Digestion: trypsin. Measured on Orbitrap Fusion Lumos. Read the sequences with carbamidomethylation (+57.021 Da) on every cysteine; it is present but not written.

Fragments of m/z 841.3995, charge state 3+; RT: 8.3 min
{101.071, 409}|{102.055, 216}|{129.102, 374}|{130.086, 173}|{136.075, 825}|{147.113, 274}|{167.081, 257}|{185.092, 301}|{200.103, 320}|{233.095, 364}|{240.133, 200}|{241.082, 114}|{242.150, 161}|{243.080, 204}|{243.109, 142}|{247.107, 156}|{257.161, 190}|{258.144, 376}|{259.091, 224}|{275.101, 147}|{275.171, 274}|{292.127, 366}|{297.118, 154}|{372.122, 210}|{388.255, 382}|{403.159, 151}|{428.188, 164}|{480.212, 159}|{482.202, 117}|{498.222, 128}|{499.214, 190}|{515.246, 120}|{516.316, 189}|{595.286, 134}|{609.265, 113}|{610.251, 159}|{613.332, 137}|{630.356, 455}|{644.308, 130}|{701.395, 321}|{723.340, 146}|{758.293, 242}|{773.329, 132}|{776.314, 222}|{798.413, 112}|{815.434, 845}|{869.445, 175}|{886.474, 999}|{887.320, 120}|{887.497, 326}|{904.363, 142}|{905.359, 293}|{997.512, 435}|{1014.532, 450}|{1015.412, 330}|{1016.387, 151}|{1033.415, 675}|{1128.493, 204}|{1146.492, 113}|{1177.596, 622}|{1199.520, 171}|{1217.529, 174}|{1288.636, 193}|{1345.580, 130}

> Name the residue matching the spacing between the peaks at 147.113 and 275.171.
That is a gap of 128.058, so it matches glutamine (Q) (residue mass 128.059).

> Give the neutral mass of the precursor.
Take the m/z, subtract 1.00728, multiply what remains by 3, and you get 2521.177 Da.

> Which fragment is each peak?
* 886.474 = y8
* 815.434 = y7
* 136.075 = imm Y
* 1033.415 = b8
* 1177.596 = y10
* 630.356 = y5
* 1014.532 = y9
* 997.512 = y9-NH3
* 101.071 = imm Q
* 388.255 = y3
* 258.144 = y2-NH3
* 129.102 = y1-H2O
* 292.127 = int. QY
* 233.095 = a2
* 1015.412 = b8-H2O
* 701.395 = y6
* 200.103 = int. AQ
* 905.359 = b7
* 275.171 = y2
* 147.113 = y1
* 758.293 = b6-H2O
* 259.091 = int. EE
* 776.314 = b6
* 102.055 = a1
* 372.122 = b3-H2O
* 1128.493 = b9-H2O
* 243.080 = b2-H2O
* 1288.636 = y11-NH3
* 257.161 = y2-H2O
* 516.316 = y4
* 869.445 = y8-NH3
* 1217.529 = b10
* 130.086 = y1-NH3
* 1199.520 = b10-H2O
* 428.188 = int. NANQ
* 242.150 = int. QL
* 1016.387 = b8-NH3
* 243.109 = int. NQ
* 613.332 = y5-NH3
* 1345.580 = b11
* 515.246 = int. KEEQ
* 241.082 = int. EE-H2O
* 1146.492 = b9
* 609.265 = b10++
* 798.413 = y7-NH3

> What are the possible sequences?
EMEEKEEQLAQYQANANQLQK (prob. 0.99)